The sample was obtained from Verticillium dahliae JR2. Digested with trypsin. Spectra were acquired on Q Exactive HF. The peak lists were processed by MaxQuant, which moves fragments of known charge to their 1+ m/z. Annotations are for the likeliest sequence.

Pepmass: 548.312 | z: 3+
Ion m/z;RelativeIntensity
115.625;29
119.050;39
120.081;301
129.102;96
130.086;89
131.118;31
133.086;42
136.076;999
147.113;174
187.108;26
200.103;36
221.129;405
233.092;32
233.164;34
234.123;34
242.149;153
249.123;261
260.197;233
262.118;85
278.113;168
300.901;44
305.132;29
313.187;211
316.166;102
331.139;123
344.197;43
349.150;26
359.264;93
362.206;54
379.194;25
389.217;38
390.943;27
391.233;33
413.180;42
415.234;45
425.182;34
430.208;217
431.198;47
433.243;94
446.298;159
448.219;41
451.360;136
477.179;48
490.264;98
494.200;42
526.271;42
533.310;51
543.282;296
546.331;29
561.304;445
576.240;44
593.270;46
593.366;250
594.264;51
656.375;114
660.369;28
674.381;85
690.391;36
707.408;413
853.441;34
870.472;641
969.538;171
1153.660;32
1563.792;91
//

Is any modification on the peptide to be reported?
None to report.

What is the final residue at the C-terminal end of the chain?
K, that is, lysine.

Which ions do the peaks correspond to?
{"147.11": "y1", "260.20": "y2", "359.26": "y3", "446.30": "y4", "593.37": "y5", "707.41": "y6", "870.47": "y7", "969.54": "y8", "1153.66": "y10", "249.12": "b2", "362.21": "b3", "490.26": "b4", "561.30": "b5", "674.38": "b6", "129.10": "y1-H2O", "130.09": "y1-NH3", "853.44": "y7-NH3", "344.20": "b3-H2O", "656.38": "b6-H2O", "221.13": "a2", "533.31": "a5", "187.11": "internal SV", "200.10": "internal QA", "234.12": "internal NF-CO", "242.15": "internal IQ", "262.12": "internal NF", "278.11": "internal YN", "313.19": "internal IQA", "331.14": "internal NFS-H2O", "349.15": "internal NFS", "389.22": "internal FIQ", "425.18": "internal YNF", "448.22": "internal NFSV", "120.08": "imm F", "136.08": "imm Y"}

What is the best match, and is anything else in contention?
TFIQALVYNFSVLK
How sure: 0.99

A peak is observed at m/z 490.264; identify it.
The peak at m/z 490.264 is b4: the first 4 residues (TFIQ), charge 1+.